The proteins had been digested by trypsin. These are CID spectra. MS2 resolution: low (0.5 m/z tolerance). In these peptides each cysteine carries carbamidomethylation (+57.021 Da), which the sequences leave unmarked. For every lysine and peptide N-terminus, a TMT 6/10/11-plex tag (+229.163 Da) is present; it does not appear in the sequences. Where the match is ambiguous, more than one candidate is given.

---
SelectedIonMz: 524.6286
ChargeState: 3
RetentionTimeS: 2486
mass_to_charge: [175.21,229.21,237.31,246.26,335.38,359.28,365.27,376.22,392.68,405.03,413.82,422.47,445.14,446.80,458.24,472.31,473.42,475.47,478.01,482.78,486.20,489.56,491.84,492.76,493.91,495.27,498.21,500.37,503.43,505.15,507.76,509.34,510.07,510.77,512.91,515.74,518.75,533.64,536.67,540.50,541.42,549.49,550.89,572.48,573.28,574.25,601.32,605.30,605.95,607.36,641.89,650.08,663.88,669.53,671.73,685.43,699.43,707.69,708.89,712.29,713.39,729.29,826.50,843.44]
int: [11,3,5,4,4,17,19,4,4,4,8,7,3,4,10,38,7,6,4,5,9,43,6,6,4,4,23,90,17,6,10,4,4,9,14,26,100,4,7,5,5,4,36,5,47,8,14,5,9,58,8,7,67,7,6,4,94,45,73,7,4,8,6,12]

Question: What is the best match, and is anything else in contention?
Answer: EVDRNQELLAR
Confidence: 99%
Close rivals: -

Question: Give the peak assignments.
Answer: {"prec-18^3": 518.75, "b10^2": 699.43, "y8^2": 500.37, "b9^2": 663.88, "y10^2 or b8^2": 607.36, "b3": 573.28, "y4": 472.31, "b7^2": 550.89, "y6^2 or b4^2": 365.27, "y3 or b1": 359.28, "y5": 601.32, "y7 or b5": 843.44, "y1": 175.21, "b2": 458.24, "b6^2": 486.20, "b3 13C": 574.25, "y4 13C": 473.42, "y2": 246.26}

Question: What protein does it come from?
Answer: Mitotic spindle assembly checkpoint protein MAD1 (Mad1l1, Q9WTX8), residues 99 to 109.

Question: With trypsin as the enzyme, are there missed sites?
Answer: Yes; the enzyme missed 1, after R4.

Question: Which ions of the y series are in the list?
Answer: y1, y2, y4, y5 and y8.

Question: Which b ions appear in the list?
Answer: b2, b3, b6, b7, b9 and b10.